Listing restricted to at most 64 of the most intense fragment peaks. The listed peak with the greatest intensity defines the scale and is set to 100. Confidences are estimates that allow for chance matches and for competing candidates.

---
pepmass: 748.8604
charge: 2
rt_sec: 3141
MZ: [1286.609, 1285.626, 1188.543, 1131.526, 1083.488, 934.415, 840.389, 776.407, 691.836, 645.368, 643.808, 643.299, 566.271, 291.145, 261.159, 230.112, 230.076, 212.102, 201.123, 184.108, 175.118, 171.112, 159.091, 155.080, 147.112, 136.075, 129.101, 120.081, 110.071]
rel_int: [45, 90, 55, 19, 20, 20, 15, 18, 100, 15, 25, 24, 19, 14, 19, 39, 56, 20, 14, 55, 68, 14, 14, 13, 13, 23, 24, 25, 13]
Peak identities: 175.118: y1 +R, 645.368: y6, 776.407: y7 +M, 1131.526: y10 +PEE, 566.271: y10^2, 1285.626: y12 +PG, 691.836: y13^2 +P, 212.102: b2 +NP, 291.145: b3-H2O, 184.108: a2, 155.080: int PG
Match: NPPGPEEMQALASR (very likely, 90%)
Mods: none | Elemental formula: C62H101N19O22S | Calculated mass: 1495.7089 Da | Precursor mass error: -1.8 ppm | Intensity explained: 48% | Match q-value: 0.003 | Precursor neutral mass: 1495.706 Da

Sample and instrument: The sample is from Phaeocystis antarctica. Proteolysis: trypsin. Which instrument? Q Exactive.